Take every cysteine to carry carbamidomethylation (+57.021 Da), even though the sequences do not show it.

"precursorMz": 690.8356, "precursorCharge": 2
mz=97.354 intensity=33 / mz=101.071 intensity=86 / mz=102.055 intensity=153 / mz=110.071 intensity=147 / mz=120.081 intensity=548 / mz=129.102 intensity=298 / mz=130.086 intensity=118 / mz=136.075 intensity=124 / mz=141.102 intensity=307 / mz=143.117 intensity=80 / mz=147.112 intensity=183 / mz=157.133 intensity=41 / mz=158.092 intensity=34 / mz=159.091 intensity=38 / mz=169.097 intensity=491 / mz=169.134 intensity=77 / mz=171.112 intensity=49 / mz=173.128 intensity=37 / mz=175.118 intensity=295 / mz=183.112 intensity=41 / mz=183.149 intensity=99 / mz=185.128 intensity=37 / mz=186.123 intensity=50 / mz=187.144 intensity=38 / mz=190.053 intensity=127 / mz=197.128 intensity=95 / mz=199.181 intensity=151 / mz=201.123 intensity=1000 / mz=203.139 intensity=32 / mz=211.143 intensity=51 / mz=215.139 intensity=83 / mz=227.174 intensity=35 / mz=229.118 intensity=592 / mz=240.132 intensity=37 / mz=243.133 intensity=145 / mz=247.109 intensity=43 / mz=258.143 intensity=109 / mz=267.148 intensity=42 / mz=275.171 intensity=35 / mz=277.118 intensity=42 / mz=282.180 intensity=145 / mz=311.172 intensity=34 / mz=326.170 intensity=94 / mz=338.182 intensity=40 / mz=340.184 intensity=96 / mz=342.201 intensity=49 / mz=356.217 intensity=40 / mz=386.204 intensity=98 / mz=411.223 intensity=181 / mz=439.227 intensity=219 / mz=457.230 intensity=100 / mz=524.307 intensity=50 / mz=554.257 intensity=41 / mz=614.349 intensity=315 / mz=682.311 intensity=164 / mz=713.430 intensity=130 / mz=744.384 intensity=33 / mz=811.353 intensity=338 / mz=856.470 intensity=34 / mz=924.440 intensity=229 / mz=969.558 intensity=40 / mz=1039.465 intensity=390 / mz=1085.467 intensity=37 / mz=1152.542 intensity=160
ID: DLLDIEQDTYR
Confidence: 99%
Mods: none
Molecular formula: C59H93N15O23
Calculated mass: 1379.6569 Da
Explained intensity: 49%
Backbone bonds with an ion: 9 of 10
Peak assignments: Q immonium = 101.07; E immonium = 102.06; Y immonium = 136.08; y1-17 = 158.09; y1 = 175.12; internal LL-28 = 199.18; a2 = 201.12; internal IE-28 = 215.14; internal LL = 227.17; b2 = 229.12; internal IE = 243.13; y2 = 338.18; b3 = 342.20; y3 = 439.23; b4 = 457.23; y4 = 554.26; y5 = 682.31; y6 = 811.35; y7 = 924.44; y8 = 1039.47; y9 = 1152.54

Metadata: Sample origin: Homo sapiens. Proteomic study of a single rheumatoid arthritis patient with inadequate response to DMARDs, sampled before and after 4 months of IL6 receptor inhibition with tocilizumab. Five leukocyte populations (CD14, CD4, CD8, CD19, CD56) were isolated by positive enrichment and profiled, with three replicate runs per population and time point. The sample: clinical group: rheumatoid arthritis; material: CD19+ B cells; treatment: tocilizumab; time: 4 months; method: LC-MS/MS Q Exactive. Fragment ions were generated by HCD.